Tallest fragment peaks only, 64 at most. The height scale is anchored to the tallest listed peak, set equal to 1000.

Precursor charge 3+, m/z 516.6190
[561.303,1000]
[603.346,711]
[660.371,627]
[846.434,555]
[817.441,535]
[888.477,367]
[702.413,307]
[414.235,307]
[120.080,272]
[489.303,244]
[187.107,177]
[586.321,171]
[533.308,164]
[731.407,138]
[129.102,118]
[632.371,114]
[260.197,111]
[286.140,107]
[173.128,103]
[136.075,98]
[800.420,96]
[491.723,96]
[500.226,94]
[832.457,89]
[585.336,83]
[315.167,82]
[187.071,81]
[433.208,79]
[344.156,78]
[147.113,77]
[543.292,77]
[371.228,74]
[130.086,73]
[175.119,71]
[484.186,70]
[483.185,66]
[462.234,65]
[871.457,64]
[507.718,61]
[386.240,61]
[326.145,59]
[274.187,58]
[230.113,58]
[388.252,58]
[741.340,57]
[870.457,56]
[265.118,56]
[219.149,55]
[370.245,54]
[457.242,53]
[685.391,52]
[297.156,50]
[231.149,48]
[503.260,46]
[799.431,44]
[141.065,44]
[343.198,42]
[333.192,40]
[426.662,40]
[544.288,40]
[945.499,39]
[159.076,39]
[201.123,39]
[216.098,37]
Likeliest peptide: KGEVFVADVNTQLK, confident
Chemical formula: C69H114N18O22 | Calculated mass: 1546.8355 Da | Precursor mass error: -0.2 ppm | Intensity explained: 82% | Backbone bonds with an ion: 11 of 13 | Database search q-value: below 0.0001 | Source protein: Mitochondrial porin (KIW84_011940, A0A9D5BGC6) | Observed mass: 1546.835 Da | Order taken from the database: K1-E3
Matched peaks: 147.113 y1; 260.197 y2; 388.252 y3; 489.303 y4; 603.346 y5; 702.413 y6; 817.441 y7; 888.477 y8; 315.167 b3; 414.235 b4; 561.303 b5; 660.371 b6; 731.407 b7; 846.434 b8; 945.499 b9; 129.102 y1-H2O; 130.086 y1-NH3; 370.245 y3-H2O; 371.228 y3-NH3; 585.336 y5-H2O; 586.321 y5-NH3; 685.391 y6-NH3; 343.198 y6-NH3(2+); 799.431 y7-H2O; 800.420 y7-NH3; 871.457 y8-NH3; 297.156 b3-H2O; 543.292 b5-H2O; 386.240 a4; 533.308 a5; 632.371 a6; 159.076 int(GE-CO); 187.071 int(GE); 216.098 int(NT); 230.113 int(TQ); 286.140 int(GEV); 326.145 int(NTQ-H2O); 344.156 int(NTQ); 433.208 int(GEVF); 457.242 int(NTQL); 120.080 F immonium

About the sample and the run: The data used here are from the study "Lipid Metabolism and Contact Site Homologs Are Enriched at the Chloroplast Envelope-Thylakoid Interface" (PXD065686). Derived from Lathyrus oleraceus. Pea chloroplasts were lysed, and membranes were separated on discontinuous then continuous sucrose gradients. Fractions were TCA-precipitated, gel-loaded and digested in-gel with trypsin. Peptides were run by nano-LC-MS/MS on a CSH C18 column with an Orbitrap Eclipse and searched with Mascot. Experimental condition: material: chloroplast membrane fraction; extract: sucrose gradient membrane fraction, in-gel tryptic digest. The proteins were cleaved with trypsin. Analysis was carried out on Orbitrap Eclipse.